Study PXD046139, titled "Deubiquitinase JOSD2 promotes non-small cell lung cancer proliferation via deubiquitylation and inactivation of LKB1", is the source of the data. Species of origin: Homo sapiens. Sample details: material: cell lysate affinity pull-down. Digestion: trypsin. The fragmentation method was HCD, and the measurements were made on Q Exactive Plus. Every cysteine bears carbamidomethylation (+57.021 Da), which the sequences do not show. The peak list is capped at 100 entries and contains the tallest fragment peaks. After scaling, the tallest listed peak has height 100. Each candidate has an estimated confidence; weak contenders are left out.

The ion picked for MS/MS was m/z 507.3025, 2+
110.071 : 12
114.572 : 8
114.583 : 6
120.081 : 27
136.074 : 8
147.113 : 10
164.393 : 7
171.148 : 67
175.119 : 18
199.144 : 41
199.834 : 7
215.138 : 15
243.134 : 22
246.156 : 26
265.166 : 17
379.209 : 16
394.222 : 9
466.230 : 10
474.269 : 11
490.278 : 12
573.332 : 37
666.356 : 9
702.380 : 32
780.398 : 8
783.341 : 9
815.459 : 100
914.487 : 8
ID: VVLEVLDAR
How sure: near certain
Modified residues: none | Molecular formula: C45H80N12O14 | Precursor error: -1.2 ppm | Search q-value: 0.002 | Source protein: Guanine nucleotide-binding protein-like 3 (GNL3, Q9BVP2) | Species: Homo sapiens | Stretches of unproven order: L6-D7
Peak identities: 175.119 -> y1+ | 246.156 -> y2+ | 474.269 -> y4+ | 573.332 -> y5+ | 702.380 -> y6+ | 815.459 -> y7+ | 199.144 -> b2+ | 171.148 -> a2+ | 215.138 -> int. LE-CO | 243.134 -> int. LE